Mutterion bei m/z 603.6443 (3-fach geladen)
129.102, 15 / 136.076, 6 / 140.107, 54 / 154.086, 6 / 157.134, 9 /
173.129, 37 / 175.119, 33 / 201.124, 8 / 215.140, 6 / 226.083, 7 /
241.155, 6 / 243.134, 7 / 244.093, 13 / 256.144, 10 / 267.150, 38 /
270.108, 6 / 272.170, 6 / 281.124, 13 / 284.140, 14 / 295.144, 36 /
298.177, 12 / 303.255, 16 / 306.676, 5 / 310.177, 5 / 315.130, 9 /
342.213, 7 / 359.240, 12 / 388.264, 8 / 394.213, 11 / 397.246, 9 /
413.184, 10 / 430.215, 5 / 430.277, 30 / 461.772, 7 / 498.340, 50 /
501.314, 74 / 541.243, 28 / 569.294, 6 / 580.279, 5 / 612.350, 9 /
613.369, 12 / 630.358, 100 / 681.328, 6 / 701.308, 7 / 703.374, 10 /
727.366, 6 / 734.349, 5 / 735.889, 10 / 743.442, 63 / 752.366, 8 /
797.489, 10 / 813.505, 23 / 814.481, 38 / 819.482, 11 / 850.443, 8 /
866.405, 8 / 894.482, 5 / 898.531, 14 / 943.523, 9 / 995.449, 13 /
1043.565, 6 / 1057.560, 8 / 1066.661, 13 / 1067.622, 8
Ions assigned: 630.358 [y5]; 501.314 [y4]; 743.442 [y6]; 267.150 [a2]; 814.481 [y7]; 295.144 [b2]; 175.119 [y1]; 430.277 [y3]; 995.449 [b9]; 244.093 [NE internal]; 359.240 [y2]; 394.213 [b3]; 943.523 [y8]; 612.350 [y5-H2O]; 315.130 [ANE internal]; 866.405 [b8]; 752.366 [b7]; 1057.560 [y9]; 243.134 [LE internal]; 342.213 [y2-NH3]; 226.083 [NE-H2O internal]; 681.328 [b6]; 215.140 [LE-CO internal]; 580.279 [b5]; 734.349 [b7-H2O]; 306.676 [y5-H2O²⁺]
Call: FFVADTANEALEAAK[Propionyl]R
Certainty: good, 90%
Mods: propionylation on K15
Chemical formula: C81H125N21O26
Theoretical neutral mass: 1807.9105 Da
Precursor error: +0.3 ppm

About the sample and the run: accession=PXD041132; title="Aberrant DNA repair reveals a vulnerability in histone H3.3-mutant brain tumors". This one is from Homo sapiens. Experimental condition: strain: U2OS; material: cells (histone gel bands from total extract). enzyme=trypsin. Spectra were recorded on Q Exactive HF using HCD fragmentation.